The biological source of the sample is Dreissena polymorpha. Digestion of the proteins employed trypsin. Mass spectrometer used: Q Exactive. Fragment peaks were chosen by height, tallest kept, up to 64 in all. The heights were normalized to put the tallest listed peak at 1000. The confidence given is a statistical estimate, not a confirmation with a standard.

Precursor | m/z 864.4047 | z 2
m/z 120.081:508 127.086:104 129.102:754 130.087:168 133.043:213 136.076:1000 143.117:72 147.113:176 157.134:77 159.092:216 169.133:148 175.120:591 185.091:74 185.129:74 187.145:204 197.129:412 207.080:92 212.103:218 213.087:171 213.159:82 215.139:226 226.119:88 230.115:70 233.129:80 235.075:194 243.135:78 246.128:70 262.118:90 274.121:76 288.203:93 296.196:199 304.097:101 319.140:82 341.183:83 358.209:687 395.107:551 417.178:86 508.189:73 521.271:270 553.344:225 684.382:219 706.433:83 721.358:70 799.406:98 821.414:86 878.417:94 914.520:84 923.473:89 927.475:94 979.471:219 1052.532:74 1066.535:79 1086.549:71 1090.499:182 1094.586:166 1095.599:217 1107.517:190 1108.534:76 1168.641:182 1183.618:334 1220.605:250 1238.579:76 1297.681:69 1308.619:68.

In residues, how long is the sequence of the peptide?
Peptide length = 14 residues.

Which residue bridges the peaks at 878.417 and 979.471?
Observed difference: 101.054. Matching residue: threonine (T). Residue mass: 101.048.

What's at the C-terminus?
Lysine, K.

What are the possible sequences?
M(ox)SC(cam)LLQTLEDYPNK
Probability: 99%
Also possible: none found

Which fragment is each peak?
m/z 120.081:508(n/a) 127.086:104(n/a) 129.102:754(y1-H2O) 130.087:168(y1-NH3) 133.043:213(imm(C(cam))) 136.076:1000(imm(Y)) 143.117:72(n/a) 147.113:176(y1) 157.134:77(n/a) 159.092:216(n/a) 169.133:148(n/a) 175.120:591(n/a) 185.091:74(n/a) 185.129:74(n/a) 187.145:204(n/a) 197.129:412(n/a) 207.080:92(a2) 212.103:218(n/a) 213.087:171(n/a) 213.159:82(n/a) 215.139:226(n/a) 226.119:88(n/a) 230.115:70(n/a) 233.129:80(n/a) 235.075:194(b2) 243.135:78(n/a) 246.128:70(n/a) 262.118:90(n/a) 274.121:76(n/a) 288.203:93(n/a) 296.196:199(n/a) 304.097:101(n/a) 319.140:82(n/a) 341.183:83(y3-NH3) 358.209:687(y3) 395.107:551(b3) 417.178:86(n/a) 508.189:73(b4) 521.271:270(y4) 553.344:225(n/a) 684.382:219(n/a) 706.433:83(n/a) 721.358:70(n/a) 799.406:98(n/a) 821.414:86(n/a) 878.417:94(y7) 914.520:84(n/a) 923.473:89(n/a) 927.475:94(n/a) 979.471:219(y8) 1052.532:74(n/a) 1066.535:79(n/a) 1086.549:71(n/a) 1090.499:182(y9-NH3) 1094.586:166(n/a) 1095.599:217(n/a) 1107.517:190(n/a) 1108.534:76(n/a) 1168.641:182(n/a) 1183.618:334(n/a) 1220.605:250(y10) 1238.579:76(n/a) 1297.681:69(n/a) 1308.619:68(n/a).
Likely also present: VGYETINSSDDQILKQDMPPALR (3+), giving y1 175.120, y2 288.203, y5 553.344, y6 684.382, y8 927.475, y10 1168.641